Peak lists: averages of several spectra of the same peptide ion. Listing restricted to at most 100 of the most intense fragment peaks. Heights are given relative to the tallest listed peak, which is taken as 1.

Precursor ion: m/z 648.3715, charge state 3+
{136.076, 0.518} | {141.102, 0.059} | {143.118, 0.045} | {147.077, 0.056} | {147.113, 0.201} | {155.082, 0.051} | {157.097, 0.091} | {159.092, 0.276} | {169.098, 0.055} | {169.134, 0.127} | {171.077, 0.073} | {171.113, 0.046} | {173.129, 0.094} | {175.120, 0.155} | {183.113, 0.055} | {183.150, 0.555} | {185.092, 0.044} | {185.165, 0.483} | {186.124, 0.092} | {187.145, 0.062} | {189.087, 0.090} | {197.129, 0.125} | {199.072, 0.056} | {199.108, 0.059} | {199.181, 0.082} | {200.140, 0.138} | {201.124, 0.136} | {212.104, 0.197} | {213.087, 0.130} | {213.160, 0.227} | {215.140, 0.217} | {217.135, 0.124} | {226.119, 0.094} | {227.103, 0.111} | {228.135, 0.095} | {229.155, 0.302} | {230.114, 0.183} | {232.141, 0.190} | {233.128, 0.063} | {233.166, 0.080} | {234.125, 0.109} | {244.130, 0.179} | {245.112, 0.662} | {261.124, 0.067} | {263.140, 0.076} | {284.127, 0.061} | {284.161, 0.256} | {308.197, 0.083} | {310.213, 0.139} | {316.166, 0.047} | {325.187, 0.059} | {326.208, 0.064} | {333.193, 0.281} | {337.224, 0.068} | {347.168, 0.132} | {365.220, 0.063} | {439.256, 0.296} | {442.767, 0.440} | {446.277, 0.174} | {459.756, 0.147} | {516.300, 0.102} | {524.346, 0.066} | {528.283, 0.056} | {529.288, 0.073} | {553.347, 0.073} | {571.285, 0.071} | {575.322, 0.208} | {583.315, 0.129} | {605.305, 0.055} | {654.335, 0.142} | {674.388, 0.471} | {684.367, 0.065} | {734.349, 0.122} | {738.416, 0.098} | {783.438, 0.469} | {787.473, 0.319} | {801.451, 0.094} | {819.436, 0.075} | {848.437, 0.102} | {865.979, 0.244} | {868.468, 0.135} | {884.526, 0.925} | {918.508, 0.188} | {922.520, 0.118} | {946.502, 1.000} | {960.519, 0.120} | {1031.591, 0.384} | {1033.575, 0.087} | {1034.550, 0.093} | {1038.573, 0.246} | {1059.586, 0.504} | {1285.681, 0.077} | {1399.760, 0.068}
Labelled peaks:
- imm Y, 136.076
- y1, 147.113
- imm W, 159.092
- a2, 185.165
- b2, 213.160
- internal PIV, 310.213
- y2-NH3, 316.166
- y2, 333.193
- internal PIVE, 439.256
- y7(2+), 442.767
- y3, 446.277
- internal VELW, 528.283
- y4, 575.322
- y5, 674.388
- internal PIVELW, 738.416
- b7, 783.438
- y6, 787.473
- y13(2+), 801.451
- y14(2+), 865.979
- y7, 884.526
- a8, 918.508
- y15(2+), 922.520
- b8, 946.502
- a9, 1031.591
- b9, 1059.586
Sequences that fit:
* VLEVRGEYLPIVELWK (confidence 0.99)
Modified residues: none
Formula: C93H147N21O24
Monoisotopic mass: 1942.0928 Da
Intensity explained: 50%
Protein's organism: Escherichia coli

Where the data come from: Sample origin: Escherichia coli. Fragmentation = HCD.